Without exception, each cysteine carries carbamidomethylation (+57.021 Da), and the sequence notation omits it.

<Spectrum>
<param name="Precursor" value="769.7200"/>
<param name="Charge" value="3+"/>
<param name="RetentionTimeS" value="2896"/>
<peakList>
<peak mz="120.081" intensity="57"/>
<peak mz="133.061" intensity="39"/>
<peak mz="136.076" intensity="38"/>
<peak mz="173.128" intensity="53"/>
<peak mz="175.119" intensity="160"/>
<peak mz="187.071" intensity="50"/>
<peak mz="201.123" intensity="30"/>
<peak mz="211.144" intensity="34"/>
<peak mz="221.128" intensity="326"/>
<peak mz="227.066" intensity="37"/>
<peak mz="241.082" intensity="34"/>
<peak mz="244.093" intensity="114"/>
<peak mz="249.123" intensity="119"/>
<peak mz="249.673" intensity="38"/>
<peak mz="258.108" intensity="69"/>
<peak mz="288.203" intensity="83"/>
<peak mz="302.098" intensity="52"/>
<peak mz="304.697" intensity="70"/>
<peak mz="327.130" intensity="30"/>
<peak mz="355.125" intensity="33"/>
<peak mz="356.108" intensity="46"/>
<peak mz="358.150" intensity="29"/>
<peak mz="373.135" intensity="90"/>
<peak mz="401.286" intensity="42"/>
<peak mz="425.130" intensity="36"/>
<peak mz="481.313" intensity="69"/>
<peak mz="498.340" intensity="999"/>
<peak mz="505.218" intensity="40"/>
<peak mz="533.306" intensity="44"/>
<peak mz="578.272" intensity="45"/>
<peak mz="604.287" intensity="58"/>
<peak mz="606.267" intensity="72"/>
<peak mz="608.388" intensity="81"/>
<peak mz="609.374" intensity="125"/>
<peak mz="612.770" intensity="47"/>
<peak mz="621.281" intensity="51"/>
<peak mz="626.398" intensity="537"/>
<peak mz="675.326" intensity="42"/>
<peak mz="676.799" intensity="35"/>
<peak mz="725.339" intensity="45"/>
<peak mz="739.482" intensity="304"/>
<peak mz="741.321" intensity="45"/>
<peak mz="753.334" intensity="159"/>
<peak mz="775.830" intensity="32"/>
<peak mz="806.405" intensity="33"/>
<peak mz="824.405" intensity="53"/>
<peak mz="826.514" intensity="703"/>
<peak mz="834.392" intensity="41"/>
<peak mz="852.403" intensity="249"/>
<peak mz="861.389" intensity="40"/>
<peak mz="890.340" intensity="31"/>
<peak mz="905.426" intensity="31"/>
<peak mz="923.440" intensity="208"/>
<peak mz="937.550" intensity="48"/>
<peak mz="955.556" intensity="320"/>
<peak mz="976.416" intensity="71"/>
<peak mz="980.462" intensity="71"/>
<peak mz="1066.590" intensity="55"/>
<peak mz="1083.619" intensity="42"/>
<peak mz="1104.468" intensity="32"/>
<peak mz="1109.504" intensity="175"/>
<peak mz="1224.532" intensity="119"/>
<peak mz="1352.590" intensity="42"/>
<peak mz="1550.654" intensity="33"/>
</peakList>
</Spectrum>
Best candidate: TFYGHFVAGEDQESIQPLLR (prob. 99%)
Mods: none; Theoretical neutral mass: 2306.1331 Da; Backbone bonds with an ion: 16 of 19; Protein: Proline dehydrogenase 1, mitochondrial (PRODH, O43272); Residues: 112-131; Neutral mass: 2306.138 Da; Stretches of unproven order: T1-F2, Y3-H5
Labelled peaks:
- 175.119: y1
- 288.203: y2
- 401.286: y3
- 498.340: y4
- 249.673: y4²⁺
- 626.398: y5
- 739.482: y6
- 826.514: y7
- 955.556: y8
- 1083.619: y9
- 249.123: b2
- 606.267: b5
- 753.334: b6
- 852.403: b7
- 923.440: b8
- 980.462: b9
- 1109.504: b10
- 1224.532: b11
- 612.770: b11²⁺
- 1352.590: b12
- 676.799: b12²⁺
- 741.321: b13²⁺
- 481.313: y4-NH3
- 609.374: y5-NH3
- 937.550: y8-H2O
- 1066.590: y9-NH3
- 533.306: y9-H2O²⁺
- 834.392: b7-H2O
- 1550.654: b14-H2O
- 775.830: b14-H2O²⁺
- 221.128: a2
- 578.272: a5
- 725.339: a6
- 824.405: a7
- 173.128: internal SI-CO
- 187.071: internal GE
- 201.123: internal SI
- 211.144: internal PL
- 244.093: internal DQ
- 258.108: internal QE
- 302.098: internal GED
- 355.125: internal EDQ-H2O
- 358.150: internal YGH
- 373.135: internal EDQ
- 505.218: internal FYGH
- 120.081: Imm-F
- 136.076: Imm-Y

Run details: Derived from Homo sapiens. Fragmentation method: HCD.